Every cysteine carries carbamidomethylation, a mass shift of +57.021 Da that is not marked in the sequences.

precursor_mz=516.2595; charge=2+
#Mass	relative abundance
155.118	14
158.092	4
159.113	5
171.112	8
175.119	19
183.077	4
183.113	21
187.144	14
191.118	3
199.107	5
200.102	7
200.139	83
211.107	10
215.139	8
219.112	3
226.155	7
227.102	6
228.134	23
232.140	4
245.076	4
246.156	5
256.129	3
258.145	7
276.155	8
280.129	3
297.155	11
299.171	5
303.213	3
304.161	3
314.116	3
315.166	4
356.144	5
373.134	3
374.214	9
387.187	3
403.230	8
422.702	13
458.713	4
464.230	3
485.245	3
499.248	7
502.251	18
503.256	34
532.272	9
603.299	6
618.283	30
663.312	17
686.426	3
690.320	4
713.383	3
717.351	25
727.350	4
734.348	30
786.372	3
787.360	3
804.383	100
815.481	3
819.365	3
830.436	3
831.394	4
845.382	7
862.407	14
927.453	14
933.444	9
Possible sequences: {"NLSVDEQAR": "99%"}
Calculated monoisotopic mass: 1030.5043 Da | Precursor error: +0.1 ppm | Backbone bonds with an ion: 7 of 8 | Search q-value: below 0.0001 | Protein's organism: Ruegeria pomeroyi | Order not fixed by the main ion series: N1-L2
Explained peaks:
| m/z | ion |
|---|---|
| 158.092 | y1-NH3 |
| 175.119 | y1 |
| 200.102 | internal QA |
| 200.139 | a2 |
| 211.107 | b2-NH3 |
| 228.134 | b2 |
| 245.076 | internal DE |
| 246.156 | y2 |
| 297.155 | b3-H2O |
| 315.166 | b3 |
| 373.134 | internal DEQ |
| 374.214 | y3 |
| 485.245 | y4-H2O |
| 503.256 | y4 |
| 618.283 | y5 |
| 717.351 | y6 |
| 787.360 | y7-NH3 |
| 804.383 | y7 |
Probable co-eluting peptide: ITPKGESPMTPEEK [z=3] - b2 215.139, y2 276.155, y4 502.251, y5 603.299, b7 713.383, y7 831.394

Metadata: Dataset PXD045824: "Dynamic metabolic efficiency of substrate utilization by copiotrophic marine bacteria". Species listed for the study: Alteromonas macleodii and Ruegeria pomeroyi DSS-3. The sample: strain: DSS-3; material: cells; medium: acetate. The proteins were cleaved with trypsin. Spectrometer: Orbitrap Fusion.